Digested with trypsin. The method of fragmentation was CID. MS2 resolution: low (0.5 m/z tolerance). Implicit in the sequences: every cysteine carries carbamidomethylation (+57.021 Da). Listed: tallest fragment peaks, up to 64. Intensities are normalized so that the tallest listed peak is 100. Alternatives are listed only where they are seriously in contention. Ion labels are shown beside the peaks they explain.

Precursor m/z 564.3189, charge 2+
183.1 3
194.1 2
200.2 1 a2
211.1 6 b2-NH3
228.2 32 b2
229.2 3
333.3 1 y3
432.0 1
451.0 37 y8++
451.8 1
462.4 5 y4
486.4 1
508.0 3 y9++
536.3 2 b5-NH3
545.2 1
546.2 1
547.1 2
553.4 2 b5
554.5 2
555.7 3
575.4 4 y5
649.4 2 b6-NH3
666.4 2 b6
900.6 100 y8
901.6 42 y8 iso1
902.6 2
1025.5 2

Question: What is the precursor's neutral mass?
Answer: 1126.623 Da [(m/z − 1.00728) × 2].

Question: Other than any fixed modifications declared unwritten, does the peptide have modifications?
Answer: No reportable modification.

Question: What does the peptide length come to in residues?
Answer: 10 residues long.

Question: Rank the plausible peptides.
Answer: {"LNPDLLEVSK": "high, 99%"}

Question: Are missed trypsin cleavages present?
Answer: No, none.

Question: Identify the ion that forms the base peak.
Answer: m/z 900.6 is due to y8, that is, the last 8 residues (PDLLEVSK), charge 1+.